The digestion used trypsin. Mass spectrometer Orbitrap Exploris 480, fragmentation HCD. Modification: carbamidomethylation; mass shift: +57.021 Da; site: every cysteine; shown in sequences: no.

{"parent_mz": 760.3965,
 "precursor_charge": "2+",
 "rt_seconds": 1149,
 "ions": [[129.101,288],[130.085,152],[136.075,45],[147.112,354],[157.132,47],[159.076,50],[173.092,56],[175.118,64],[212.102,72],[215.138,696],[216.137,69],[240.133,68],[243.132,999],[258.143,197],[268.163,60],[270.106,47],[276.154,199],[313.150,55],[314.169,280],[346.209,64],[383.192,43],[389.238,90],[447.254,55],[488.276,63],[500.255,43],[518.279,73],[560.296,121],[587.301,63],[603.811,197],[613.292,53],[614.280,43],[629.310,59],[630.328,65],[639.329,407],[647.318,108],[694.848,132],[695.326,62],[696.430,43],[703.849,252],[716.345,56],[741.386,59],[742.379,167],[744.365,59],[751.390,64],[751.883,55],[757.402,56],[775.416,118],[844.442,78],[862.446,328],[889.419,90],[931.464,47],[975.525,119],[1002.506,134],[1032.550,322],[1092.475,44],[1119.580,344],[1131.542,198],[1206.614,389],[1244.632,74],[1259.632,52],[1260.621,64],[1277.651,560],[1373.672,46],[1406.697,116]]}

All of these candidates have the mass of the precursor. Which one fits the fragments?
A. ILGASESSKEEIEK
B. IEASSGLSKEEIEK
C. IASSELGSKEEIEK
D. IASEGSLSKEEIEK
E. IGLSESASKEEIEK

IEASSGLSKEEIEK, candidate B.

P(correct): 99%
What each peak is:
ion	m/z
y1-H2O	129.101
y1-NH3	130.085
y1	147.112
int(AS)	159.076
a2	215.138
b2	243.132
y2-H2O	258.143
y2	276.154
b3	314.169
b4-H2O	383.192
y3	389.238
y4	518.279
y10²⁺	560.296
y11²⁺	603.811
y5-H2O	629.310
y12-H2O²⁺	630.328
y12²⁺	639.329
y5	647.318
y13-H2O²⁺	694.848
y13²⁺	703.849
precursor-H2O²⁺	751.390
precursor-NH3²⁺	751.883
y6-H2O	757.402
y6	775.416
y7-H2O	844.442
y7	862.446
y8	975.525
b10	1002.506
y9	1032.550
y10	1119.580
b11	1131.542
y11	1206.614
b12	1244.632
y12-H2O	1259.632
y12-NH3	1260.621
y12	1277.651
b13	1373.672
y13	1406.697